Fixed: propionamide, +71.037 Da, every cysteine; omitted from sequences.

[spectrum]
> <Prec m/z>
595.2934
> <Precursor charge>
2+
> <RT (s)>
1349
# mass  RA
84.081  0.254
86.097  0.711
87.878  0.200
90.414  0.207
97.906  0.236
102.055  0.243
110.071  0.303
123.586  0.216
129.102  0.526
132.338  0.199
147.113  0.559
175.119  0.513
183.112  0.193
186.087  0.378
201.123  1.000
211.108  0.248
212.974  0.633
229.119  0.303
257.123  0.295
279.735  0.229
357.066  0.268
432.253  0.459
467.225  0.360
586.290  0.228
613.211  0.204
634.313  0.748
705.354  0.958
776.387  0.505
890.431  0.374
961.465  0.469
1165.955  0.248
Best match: EVANAASDGLSR [high, 99%]
Modified residues: none; Calculated monoisotopic mass: 1188.5735 Da; Mass error: -1.0 ppm; Share of listed intensity explained: 64%; Bond coverage: 7 of 11; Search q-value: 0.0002; Protein: Pleckstrin homology domain-containing family O member 2 (PLEKHO2, Q32LQ1); Position in protein: 161-172
Marked peaks:
86.097  Imm-L/I
102.055  a1
175.119  y1
186.087  int. AN
201.123  a2
211.108  b2-H2O
229.119  b2
257.123  int. ANA
432.253  y4
467.225  b5-H2O
586.290  p-H2O++
634.313  y6
705.354  y7
776.387  y8
890.431  y9
961.465  y10

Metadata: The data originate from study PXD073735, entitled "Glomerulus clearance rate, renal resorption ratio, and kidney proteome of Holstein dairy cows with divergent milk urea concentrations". The sample was prepared from Bos taurus. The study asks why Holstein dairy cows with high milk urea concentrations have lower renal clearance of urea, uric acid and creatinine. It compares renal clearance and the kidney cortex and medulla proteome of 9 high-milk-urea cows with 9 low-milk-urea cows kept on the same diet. Kidney cortex and medulla powder was lysed, separated by SDS-PAGE, and each lane cut into 10 slices for in-gel trypsin digestion. Peptides were run on EASY-nLC 1200 C18 nanoLC with a Q Exactive HF Orbitrap; slice data merged per animal. Recorded for this sample: strain: German Holstein; material: kidney cortex and medulla; medium: total mixed ration, 15% crude protein. The proteins were cleaved with trypsin. What were the spectra measured on? Q Exactive HF.